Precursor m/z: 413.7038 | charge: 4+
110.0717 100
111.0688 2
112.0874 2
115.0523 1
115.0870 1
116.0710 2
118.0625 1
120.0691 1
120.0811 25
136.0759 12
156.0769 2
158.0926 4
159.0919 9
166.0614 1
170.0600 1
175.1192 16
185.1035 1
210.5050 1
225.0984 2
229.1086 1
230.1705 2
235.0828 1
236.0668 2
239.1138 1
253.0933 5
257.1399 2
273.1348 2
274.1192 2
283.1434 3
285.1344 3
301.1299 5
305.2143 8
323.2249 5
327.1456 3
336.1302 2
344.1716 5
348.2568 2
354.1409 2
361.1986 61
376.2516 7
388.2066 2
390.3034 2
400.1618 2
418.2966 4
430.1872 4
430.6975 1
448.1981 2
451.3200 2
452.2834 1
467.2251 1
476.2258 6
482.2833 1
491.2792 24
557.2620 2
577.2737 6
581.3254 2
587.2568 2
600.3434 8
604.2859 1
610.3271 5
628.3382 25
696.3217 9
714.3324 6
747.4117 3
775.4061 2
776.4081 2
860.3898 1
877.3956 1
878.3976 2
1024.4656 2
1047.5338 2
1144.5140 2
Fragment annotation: immonium H (110.0717); y2 (361.1986); b3 (628.3382); immonium F (120.0811); b2 (491.2792); y1 (175.1192); immonium Y (136.0759); y5-H2O (696.3217); immonium W (159.0919); tag ion (305.2143); a3 (600.3434); b1 (376.2516); y5 (714.3324); y4 (577.2737); y3 (476.2258); internal-YH (301.1299); y2-NH3 (344.1716); b3-H2O (610.3271); internal-DH (253.0933); y1-NH3 (158.0926); a4 (747.4117); internal-HF (285.1344); internal-HFY (448.1981); internal-HF-CO (257.1399); internal-HTD-H2O (336.1302); a1 (348.2568); internal-YH-CO (273.1348); internal-DH-CO (225.0984); immonium R-NH3 (112.0874); b4^2 (388.2066); b4 (775.4061); internal-DHF (400.1618); y7 (1024.4656); internal-HTD (354.1409); internal-HT (239.1138); y6 (877.3956)
Best hit: (tmtpro)-ADHFYHTDWR
Conf.: 99%
Mods: a TMTpro tag on the N-terminus
Molecular formula: C70[13C]7H103N19[15N]2O20
Calculated monoisotopic mass: 1650.7864 Da
Share of listed intensity explained: 85%
Cleavages seen: 9 of 9
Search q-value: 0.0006
Precursor neutral mass: 1650.786 Da
Specificity: one end was not made by the enzyme

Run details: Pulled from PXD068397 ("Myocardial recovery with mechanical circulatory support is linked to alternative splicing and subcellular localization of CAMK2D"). Sample organism: Homo sapiens. Proteins were proteolysed with trypsin. The measurements were made on Q Exactive HF-X. Peaks come from MaxQuant's processed lists, in which most multiply charged fragments are given as 1+.